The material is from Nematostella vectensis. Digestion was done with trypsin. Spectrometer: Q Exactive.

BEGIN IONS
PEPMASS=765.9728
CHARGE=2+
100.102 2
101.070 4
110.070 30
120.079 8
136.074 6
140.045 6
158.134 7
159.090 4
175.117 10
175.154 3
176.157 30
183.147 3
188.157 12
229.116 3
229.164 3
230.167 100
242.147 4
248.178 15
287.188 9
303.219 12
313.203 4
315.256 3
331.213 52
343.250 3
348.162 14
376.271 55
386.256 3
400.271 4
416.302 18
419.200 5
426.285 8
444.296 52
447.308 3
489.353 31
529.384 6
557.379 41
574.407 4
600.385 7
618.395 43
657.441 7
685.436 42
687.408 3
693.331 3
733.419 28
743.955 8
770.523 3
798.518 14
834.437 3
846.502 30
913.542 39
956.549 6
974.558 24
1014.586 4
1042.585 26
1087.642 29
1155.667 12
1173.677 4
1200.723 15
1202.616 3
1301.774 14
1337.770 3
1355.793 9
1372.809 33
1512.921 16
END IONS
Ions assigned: y1 = 376.27; y2 = 489.35; y3 = 618.40; y4 = 733.42; y5 = 846.50; y6 = 974.56; y7 = 1087.64; y8 = 1200.72; b1 = 331.21; b2 = 444.30; b3 = 557.38; b4 = 685.44; b5 = 798.52; b6 = 913.54; b7 = 1042.59; b8 = 1155.67; y3-H2O = 600.39; y6-H2O = 956.55; b2-H2O = 426.29; a1 = 303.22; a2 = 416.30; a3 = 529.38; a4 = 657.44; a5 = 770.52; a7 = 1014.59; int. LD = 229.12; int. LQ = 242.15; immonium Q = 101.07; cleaved tag = 230.17
Shortlist:
  [+229.1629]-TILQLDELK[+229.1629] | secure, 99%
Chemical formula: C64[13C]8H125N13[15N]2O20; Theoretical neutral mass: 1529.9434 Da; Mass error: -8.1 ppm; Share of listed intensity explained: 71%; Cleavages seen: 8 of 8; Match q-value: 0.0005